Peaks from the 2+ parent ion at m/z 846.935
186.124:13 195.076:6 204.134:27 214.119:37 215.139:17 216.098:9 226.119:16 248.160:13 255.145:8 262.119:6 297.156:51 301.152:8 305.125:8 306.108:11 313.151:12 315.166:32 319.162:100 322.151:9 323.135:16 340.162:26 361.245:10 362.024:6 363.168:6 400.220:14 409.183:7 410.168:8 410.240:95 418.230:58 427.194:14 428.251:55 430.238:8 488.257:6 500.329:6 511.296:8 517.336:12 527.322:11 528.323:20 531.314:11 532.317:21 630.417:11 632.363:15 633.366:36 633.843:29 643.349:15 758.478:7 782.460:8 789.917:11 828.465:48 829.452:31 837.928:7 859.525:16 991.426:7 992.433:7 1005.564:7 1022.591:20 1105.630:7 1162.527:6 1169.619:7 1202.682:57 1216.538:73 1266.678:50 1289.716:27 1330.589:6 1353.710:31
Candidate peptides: {"NPQSPM[Oxidation]YTQLGVLTK": "99%"}
Mods: oxidation on M6; Explained intensity: 38%; Backbone bonds with an ion: 11 of 14; Source protein: Ribosome biogenesis protein NSA2 (NSA2, P40078); Protein's organism: Saccharomyces cerevisiae; Measured neutral mass: 1691.855 Da; Residues the ladder does not order: P2-Q3, G11-V12, T14-K15
Ion assignments: 248.160 is y2 +TK; 361.245 is y3 +L; 517.336 is y5 +GV; 630.417 is y6 +L; 758.478 is y7 +Q; 859.525 is y8 +T; 1022.591 is y9 +Y; 1169.619 is y10 +M[Oxidation]; 1266.678 is y11 +P; 633.843 is y11++; 1353.710 is y12 +S; 789.917 is y14++ +PQ; 340.162 is b3 +NPQ; 427.194 is b4 +S; 1005.564 is y9-NH3; 1105.630 is y10-CH4SO; 1202.682 is y11-CH4SO; 1289.716 is y12-CH4SO; 195.076 is b2-NH3; 322.151 is b3-H2O; 323.135 is b3-NH3; 409.183 is b4-H2O; 410.168 is b4-NH3; 1216.538 is b11-NH3; 837.928 is p-H2O++; 313.151 is internal PQS; 400.220 is internal TQLG

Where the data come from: The sample under study is from Saccharomyces cerevisiae. Conditions of this sample: material: affinity pull-down eluate. Protein cleavage by trypsin. Instrument | Orbitrap Fusion Lumos. Multiply charged fragments may be listed at their singly charged m/z, since the data were charge-deconvoluted.